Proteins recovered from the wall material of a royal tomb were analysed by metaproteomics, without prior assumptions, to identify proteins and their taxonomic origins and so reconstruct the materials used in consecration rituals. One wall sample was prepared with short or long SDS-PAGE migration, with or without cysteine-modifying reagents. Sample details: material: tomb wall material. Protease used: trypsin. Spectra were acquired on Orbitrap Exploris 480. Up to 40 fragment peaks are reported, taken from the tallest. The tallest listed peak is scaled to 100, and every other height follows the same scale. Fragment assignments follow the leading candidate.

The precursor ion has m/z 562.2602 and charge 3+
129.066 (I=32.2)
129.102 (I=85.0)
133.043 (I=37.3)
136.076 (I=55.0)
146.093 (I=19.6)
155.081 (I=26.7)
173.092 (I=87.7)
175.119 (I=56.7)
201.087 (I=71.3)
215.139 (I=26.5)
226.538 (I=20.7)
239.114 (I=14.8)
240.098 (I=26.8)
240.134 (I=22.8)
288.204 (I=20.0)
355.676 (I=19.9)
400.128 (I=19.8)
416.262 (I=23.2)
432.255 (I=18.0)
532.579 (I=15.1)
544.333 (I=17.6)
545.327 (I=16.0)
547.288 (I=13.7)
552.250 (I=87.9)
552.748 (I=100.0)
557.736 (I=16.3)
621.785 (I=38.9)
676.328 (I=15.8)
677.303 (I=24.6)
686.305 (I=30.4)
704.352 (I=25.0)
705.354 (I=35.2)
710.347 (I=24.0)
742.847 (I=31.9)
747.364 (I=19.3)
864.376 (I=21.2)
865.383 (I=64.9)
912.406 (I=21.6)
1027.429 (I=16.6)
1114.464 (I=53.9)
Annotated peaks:
* 432.255 = y3 +REK
* 547.288 = y4 +D
* 710.347 = y5 +Y
* 355.676 = y5++
* 912.406 = y7 +SD
* 1027.429 = y8 +D
* 1114.464 = y9 +S
* 557.736 = y9++
* 621.785 = y10++ +K
* 686.305 = y11++ +E
* 742.847 = y12++ +I
* 201.087 = b2 +AE
* 129.102 = y1-H2O
* 677.303 = y11-H2O++
* 173.092 = a2
* 136.076 = imm(Y)
Peptide matches:
1. AEIEKSDSDYDREK: very strong, 99%
Precursor error: -0.0 ppm | Backbone bonds with an ion: 9 of 13 | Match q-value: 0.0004